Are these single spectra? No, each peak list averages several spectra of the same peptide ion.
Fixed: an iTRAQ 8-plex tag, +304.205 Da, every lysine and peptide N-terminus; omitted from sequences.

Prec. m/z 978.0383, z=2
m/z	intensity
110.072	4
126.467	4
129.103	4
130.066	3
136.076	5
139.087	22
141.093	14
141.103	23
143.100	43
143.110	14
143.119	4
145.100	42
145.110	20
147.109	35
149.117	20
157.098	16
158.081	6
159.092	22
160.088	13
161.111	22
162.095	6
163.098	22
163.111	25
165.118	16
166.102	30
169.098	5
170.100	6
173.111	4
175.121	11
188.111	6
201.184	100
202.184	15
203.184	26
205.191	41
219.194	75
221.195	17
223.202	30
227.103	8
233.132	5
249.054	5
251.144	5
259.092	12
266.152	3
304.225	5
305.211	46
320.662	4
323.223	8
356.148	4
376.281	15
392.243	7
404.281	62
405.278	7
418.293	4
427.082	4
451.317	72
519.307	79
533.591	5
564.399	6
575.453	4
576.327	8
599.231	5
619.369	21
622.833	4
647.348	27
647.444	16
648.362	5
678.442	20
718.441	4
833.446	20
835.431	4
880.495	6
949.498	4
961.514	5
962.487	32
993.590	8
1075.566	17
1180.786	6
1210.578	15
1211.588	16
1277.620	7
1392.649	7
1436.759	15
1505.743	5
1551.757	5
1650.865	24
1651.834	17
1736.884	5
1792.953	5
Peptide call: VDGAWELSDNLK (confidence 99%)
Formula: C73[13C]14H139N21[15N]2O27 | Calculated monoisotopic mass: 1954.0621 Da | Protein's organism: Escherichia coli
Labelled peaks: {"y1": 451.317, "y2": 564.399, "y3": 678.442, "y5": 880.495, "y6": 993.590, "y10": 1436.759, "y11": 1551.757, "b1": 404.281, "b2": 519.307, "b3": 576.327, "b4": 647.348, "b5": 833.446, "b6": 962.487, "b7": 1075.566, "b9": 1277.620, "a1": 376.281, "a4": 619.369, "immonium W": 159.092, "tag ion": 305.211, "b1 isotope": 405.278, "b4 isotope": 648.362}

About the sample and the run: Species of origin: Escherichia coli. MS2 fragmentation method: HCD.